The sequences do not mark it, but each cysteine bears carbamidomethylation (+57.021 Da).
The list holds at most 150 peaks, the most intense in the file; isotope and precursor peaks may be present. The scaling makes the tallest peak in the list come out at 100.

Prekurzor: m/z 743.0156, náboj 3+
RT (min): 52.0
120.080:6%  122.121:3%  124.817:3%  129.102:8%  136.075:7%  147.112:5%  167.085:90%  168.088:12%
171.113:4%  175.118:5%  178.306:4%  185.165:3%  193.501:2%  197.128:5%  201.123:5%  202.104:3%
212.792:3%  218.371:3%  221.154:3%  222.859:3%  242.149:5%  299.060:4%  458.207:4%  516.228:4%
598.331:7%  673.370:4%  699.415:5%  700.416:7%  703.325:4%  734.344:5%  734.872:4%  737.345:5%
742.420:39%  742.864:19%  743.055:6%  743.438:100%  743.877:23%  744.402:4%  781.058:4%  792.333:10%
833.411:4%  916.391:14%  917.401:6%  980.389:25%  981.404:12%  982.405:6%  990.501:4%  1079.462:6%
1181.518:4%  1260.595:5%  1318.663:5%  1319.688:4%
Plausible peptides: {"VAAQGFVVGAM(ox)TVGMGYSM(ox)YR": 0.85}
Modified residues: oxidation on M11 and oxidation on M19; Molecular formula: C97H151N25O29S3; Precursor error: -1.0 ppm; Bonds covered: 7 of 20; Source protein: HIG1 domain family member 1A, mitochondrial (HIGD1A, Q9Y241); Species: Homo sapiens; Precursor neutral mass: 2226.025 Da
Ion assignments: imm(F) (120.080), imm(Y) (136.075), b2 (171.113), y1 (175.118), b3 (242.149), b7 (673.370), parent-NH3^3 (737.345), y6 (792.333), y8-CH4SO (916.391), y8-CH4SO+i (917.401), y8 (980.389), y9 (1079.462)

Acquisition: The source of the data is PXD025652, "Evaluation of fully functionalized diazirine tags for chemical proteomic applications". Organism(s): Homo sapiens. The enzyme used for digestion was trypsin. Instrument: Orbitrap Fusion Lumos (fragmentation by HCD).